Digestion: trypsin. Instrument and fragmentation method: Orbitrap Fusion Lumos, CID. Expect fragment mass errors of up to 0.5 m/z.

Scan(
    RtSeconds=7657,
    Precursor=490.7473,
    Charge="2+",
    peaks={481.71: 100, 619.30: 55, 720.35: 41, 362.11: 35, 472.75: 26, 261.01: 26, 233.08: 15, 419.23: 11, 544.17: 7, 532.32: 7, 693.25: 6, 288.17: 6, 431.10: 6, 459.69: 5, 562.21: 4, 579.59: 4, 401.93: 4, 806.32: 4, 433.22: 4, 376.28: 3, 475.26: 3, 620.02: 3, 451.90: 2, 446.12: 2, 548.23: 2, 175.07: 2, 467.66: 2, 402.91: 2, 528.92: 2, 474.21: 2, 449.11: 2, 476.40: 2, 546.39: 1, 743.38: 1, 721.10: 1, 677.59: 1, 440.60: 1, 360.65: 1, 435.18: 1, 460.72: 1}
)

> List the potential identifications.
METLSFPR
Certainty: 0.90

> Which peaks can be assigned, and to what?
175.07 y(1) | 233.08 a(2) | 261.01 b(2) | 362.11 b(3) | 419.23 y(3) | 475.26 b(4) | 481.71 parent-H2O++ | 544.17 b(5)-H2O | 562.21 b(5) | 619.30 y(5) | 720.35 y(6) | 806.32 b(7)

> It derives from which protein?
Kinetochore protein Nuf2 (NUF2, Q9BZD4), residues 1 to 8.

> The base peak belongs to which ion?
The annotation at m/z 481.71 is parent-H2O++, which stands for the whole peptide after loss of water.

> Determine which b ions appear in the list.
b2, b3, b4, b5 and b7.

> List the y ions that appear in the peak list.
y1, y3, y5 and y6.